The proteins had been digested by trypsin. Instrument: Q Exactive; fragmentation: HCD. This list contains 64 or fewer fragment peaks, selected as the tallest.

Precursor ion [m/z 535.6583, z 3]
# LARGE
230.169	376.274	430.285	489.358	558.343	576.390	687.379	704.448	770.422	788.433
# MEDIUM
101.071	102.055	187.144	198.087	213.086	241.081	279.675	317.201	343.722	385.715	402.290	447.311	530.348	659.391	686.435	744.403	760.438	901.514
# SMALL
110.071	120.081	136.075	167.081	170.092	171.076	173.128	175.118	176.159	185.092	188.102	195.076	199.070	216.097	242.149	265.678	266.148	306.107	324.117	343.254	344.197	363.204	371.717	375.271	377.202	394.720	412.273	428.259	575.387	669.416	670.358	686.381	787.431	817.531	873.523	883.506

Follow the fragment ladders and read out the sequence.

The precursor, m/z 535.6583 with charge state 3+, has neutral mass 1603.953 Da.

The y series goes from the C-terminus, and its starting value is water plus a proton (19.018):
y1 376.274: +357.256 = K(+229.16)
y2 489.358: +113.084 = L/I
y3 576.390: +87.032 = S
y4 704.448: +128.058 = Q
y5 817.531: +113.083 = L/I
From the end of the y ladder to the whole peptide (MH+): 787.43 = a gap, not read here

b ions: N-terminus first, starting mass one proton (1.007):
b1 317.201: +316.194 = S with the terminal +229.16
b2 430.285: +113.084 = L/I
b3 558.343: +128.058 = Q
b4 687.379: +129.036 = E
b5 788.433: +101.054 = T
b6 901.514: +113.081 = L/I

It matches (tmt)-SLQETIQSLK(tmt), which is 1603.955 Da by calculation. Telling L from I takes more than these masses.

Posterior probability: 99%
Fragment annotation:
376.274 → y1
576.390 → y3
687.379 → b4
788.433 → b5
558.343 → b3
430.285 → b2
770.422 → b5-H2O
489.358 → y2
704.448 → y4
230.169 → whole tag
101.071 → imm Q
102.055 → imm E
343.722 → y4-H2O^2
659.391 → a4
317.201 → b1
760.438 → a5
686.435 → y4-H2O
198.087 → int QS-H2O
402.290 → a2
530.348 → a3
901.514 → b6
242.149 → int LQ
216.097 → int QS
873.523 → a6
883.506 → b6-H2O
817.531 → y5
412.273 → b2-H2O
670.358 → b4-NH3
188.102 → int QS-CO